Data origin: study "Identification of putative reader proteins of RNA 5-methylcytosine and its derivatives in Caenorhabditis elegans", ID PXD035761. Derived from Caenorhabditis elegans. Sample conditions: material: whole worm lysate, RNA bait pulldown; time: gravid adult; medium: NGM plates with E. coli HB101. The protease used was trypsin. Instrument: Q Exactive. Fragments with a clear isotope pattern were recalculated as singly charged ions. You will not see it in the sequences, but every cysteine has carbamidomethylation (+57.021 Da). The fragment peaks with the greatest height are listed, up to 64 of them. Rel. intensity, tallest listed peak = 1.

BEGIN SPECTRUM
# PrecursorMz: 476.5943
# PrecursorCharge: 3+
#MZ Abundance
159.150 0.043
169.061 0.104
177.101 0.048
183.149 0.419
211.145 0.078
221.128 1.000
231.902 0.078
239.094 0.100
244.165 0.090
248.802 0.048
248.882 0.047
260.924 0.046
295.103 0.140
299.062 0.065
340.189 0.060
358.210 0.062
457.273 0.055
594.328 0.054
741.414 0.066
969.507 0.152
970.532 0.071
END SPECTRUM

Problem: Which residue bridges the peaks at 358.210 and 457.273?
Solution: Gap 99.063: valine (V), residue mass 99.068.

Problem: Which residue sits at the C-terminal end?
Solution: Lysine, symbol K.

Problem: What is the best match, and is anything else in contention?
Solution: TFPIEVFHVNPK
Confidence: secure
Other contenders: none in contention

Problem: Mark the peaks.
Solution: internal PI-CO (183.149), internal PI (211.145), a2 (221.128), y2 (244.165), y3 (358.210), y4 (457.273), y5 (594.328), y6 (741.414), y8 (969.507)

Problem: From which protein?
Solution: RNA helicase (let-355, O01598), residues 341 to 352.